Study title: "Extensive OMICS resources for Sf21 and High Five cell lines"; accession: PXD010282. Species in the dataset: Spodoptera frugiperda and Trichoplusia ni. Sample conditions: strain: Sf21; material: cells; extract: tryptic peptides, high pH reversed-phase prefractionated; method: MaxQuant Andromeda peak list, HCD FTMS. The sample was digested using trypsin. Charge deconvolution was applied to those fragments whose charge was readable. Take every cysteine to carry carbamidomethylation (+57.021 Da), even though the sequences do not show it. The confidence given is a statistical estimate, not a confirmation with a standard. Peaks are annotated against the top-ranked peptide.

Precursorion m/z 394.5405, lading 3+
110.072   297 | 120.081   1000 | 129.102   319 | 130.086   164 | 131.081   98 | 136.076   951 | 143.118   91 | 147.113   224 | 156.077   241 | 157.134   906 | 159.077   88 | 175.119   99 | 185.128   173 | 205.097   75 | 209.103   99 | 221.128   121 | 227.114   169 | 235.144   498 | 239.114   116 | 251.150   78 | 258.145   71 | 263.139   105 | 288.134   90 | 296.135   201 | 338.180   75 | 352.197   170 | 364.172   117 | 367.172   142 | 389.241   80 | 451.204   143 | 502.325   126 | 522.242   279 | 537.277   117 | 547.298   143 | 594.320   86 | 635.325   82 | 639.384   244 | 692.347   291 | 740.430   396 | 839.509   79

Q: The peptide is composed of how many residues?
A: Residues: 12.

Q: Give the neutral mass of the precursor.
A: 1180.600 Da, from (m/z − 1.00728) × 3.

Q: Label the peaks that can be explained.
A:
y1 +H	156.08
y2 +A	227.11
y3 +H	364.17
y4 +S	451.20
y5 +A	522.24
y6 +L	635.33
y7 +G	692.35
b2 +AL	185.13
y2-H2O	209.10
a2	157.13
int GT-CO	131.08
int GT	159.08
int FG	205.10
int ASH	296.14
int ASHA	367.17
imm H	110.07
imm F	120.08

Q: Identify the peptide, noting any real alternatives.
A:
1. ALGTFGLASHAH (99%)

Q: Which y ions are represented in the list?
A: y1, y2, y3, y4, y5, y6 and y7.